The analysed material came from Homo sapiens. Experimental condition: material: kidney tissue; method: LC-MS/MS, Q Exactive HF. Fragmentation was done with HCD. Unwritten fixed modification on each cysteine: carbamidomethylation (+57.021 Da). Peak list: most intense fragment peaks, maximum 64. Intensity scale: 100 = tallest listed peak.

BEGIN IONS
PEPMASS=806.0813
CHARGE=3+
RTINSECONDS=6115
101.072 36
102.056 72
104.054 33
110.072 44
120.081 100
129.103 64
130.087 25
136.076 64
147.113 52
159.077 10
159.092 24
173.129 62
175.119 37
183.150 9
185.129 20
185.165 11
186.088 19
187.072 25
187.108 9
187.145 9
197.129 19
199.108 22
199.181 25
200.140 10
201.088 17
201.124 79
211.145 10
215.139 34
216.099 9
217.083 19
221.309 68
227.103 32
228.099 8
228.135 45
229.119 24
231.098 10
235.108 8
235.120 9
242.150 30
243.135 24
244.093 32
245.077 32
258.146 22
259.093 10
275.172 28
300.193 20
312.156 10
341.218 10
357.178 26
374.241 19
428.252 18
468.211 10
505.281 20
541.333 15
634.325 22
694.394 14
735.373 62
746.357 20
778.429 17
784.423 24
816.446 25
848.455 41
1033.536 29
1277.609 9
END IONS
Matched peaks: 147.113 (y1); 275.172 (y2); 374.241 (y3); 505.281 (y4); 634.325 (y5); 735.373 (y6); 848.455 (y7); 1033.536 (y9); 1277.609 (y11); 201.124 (b2); 300.193 (b3); 428.252 (b4); 541.333 (b5); 784.423 (b7); 129.103 (y1-H2O); 130.087 (y1-NH3); 258.146 (y2-NH3); 173.129 (a2); 341.218 (internal LVQ); 357.178 (internal LNE); 101.072 (imm(Q)); 102.056 (imm(E)); 104.054 (imm(M))
Candidate sequences: {"SLVQLNELLEDEGQLTEMVQK": 0.99}
Molecular formula: C103H174N26O38S
Calculated monoisotopic mass: 2415.2203 Da
Error: +0.7 ppm
Bond coverage: 14 of 20
From protein: Vacuolar protein sorting-associated protein 37B (VPS37B, Q9H9H4)
Residues: 14-34